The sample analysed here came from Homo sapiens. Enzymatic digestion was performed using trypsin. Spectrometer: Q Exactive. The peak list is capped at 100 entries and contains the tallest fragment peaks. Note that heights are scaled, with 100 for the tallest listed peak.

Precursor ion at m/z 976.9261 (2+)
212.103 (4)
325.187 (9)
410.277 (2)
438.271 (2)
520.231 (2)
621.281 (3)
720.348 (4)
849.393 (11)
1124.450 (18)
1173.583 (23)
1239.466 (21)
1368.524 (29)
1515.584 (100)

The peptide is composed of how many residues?
Length: 16 residues.

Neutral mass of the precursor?
Applying (m/z − 1.00728) × 2 yields 1951.838 Da.

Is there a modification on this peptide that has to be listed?
Yes, specifically carbamidomethylation on C8 and carbamidomethylation on C15.

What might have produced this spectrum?
PNLIFEDC[Carbamidomethyl]DEVTGQC[Carbamidomethyl]R
Confidence in the match: confident, 99%

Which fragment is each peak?
212.103 [b2] | 325.187 [b3] | 410.277 [a4] | 438.271 [b4] | 520.231 [y4] | 621.281 [y5] | 720.348 [y6] | 849.393 [y7] | 1124.450 [y9] | 1239.466 [y10] | 1368.524 [y11] | 1515.584 [y12]

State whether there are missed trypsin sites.
None were missed.

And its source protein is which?
Laminin subunit alpha-4 (LAMA4, Q16363), residues 195 to 210.

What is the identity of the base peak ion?
m/z 1515.584 = y12; the last 12 residues (FEDCDEVTGQCR), charge 1+.

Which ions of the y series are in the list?
y4, y5, y6, y7, y9, y10, y11 and y12.